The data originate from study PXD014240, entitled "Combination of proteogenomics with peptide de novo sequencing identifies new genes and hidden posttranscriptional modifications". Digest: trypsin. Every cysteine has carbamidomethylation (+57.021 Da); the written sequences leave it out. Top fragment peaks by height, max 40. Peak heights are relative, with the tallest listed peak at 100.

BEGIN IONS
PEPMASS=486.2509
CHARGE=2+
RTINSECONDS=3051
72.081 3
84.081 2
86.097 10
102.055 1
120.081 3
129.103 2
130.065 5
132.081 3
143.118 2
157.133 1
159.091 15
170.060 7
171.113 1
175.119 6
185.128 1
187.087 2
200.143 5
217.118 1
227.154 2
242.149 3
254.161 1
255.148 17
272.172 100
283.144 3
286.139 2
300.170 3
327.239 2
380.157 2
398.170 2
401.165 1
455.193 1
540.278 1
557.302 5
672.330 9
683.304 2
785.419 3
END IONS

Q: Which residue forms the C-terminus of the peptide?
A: Arginine (R)

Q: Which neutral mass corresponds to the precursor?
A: Subtract 1.00728 from the m/z and multiply the result by 2: 970.487 Da.

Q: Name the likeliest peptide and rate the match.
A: WLDGLDPR 0.99

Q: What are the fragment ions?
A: 86.097 is immonium L/I, 143.118 is internal-GL-CO, 159.091 is immonium W, 171.113 is internal-GL, 175.119 is y1, 254.161 is y2-H2O, 272.172 is y2, 286.139 is internal-LDG, 300.170 is b2, 401.165 is internal-DGLD, 540.278 is y5-NH3, 557.302 is y5, 672.330 is y6, 785.419 is y7

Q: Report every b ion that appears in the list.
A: b2.

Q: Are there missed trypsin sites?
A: Zero.